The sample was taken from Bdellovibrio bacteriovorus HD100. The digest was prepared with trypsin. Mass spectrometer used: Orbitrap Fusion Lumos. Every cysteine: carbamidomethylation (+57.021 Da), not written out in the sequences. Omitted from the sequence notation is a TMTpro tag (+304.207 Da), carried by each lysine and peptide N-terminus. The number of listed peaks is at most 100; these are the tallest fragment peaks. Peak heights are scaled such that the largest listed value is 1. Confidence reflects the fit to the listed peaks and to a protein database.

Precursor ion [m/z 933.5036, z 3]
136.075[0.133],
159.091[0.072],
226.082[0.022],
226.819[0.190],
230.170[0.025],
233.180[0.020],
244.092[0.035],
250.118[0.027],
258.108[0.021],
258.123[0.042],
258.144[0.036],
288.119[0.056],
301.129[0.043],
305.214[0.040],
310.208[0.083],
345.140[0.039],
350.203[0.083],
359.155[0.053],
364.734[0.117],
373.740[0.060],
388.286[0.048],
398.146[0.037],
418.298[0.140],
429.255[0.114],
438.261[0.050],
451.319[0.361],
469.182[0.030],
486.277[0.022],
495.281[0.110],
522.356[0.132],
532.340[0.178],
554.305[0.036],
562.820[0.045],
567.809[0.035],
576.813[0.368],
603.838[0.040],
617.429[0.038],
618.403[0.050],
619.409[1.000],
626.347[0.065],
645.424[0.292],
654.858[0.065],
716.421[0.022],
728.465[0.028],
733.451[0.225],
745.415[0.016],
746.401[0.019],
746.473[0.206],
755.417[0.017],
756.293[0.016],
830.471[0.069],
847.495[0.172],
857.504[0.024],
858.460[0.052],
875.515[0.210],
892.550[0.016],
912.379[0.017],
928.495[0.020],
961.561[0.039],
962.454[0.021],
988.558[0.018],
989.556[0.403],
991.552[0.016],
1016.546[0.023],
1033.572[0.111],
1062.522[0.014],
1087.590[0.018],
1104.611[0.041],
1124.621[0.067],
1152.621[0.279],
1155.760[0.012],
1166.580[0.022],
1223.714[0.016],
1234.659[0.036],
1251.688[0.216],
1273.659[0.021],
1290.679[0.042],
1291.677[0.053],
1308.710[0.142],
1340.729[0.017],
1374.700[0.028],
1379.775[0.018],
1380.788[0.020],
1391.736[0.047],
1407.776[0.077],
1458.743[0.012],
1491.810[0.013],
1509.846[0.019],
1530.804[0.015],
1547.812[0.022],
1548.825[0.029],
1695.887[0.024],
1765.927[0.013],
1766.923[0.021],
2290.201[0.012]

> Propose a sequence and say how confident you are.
{"INITENYVGVTGEAWNNPAK": "99%"}

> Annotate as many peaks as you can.
451.319 y1, 522.356 y2, 619.409 y3, 310.208 y3^2, 733.451 y4, 847.495 y5, 1033.572 y6, 1104.611 y7, 1290.679 y9, 1547.812 y12, 418.298 b1, 532.340 b2, 645.424 b3, 746.473 b4, 875.515 b5, 989.556 b6, 1152.621 b7, 1251.688 b8, 1308.710 b9, 1407.776 b10, 1765.927 b14, 716.421 y4-NH3, 830.471 y5-NH3, 1016.546 y6-NH3, 1087.590 y7-NH3, 1273.659 y9-NH3, 1374.700 y10-NH3, 728.465 b4-H2O, 857.504 b5-H2O, 1234.659 b8-NH3, 1291.677 b9-NH3, 1491.810 b11-NH3, 1548.825 b12-NH3, 617.429 a3, 961.561 a6, 1124.621 a7, 1379.775 a10, 226.082 internal EN-H2O, 244.092 internal EN, 258.108 internal GEA, 258.123 internal AW, 258.144 internal GVT, 288.119 internal TGE, 301.129 internal WN, 345.140 internal TEN, 359.155 internal TGEA, 136.075 Imm-Y, 159.091 Imm-W, 305.214 intact tag, 1380.788 a10+i, 1766.923 b14+i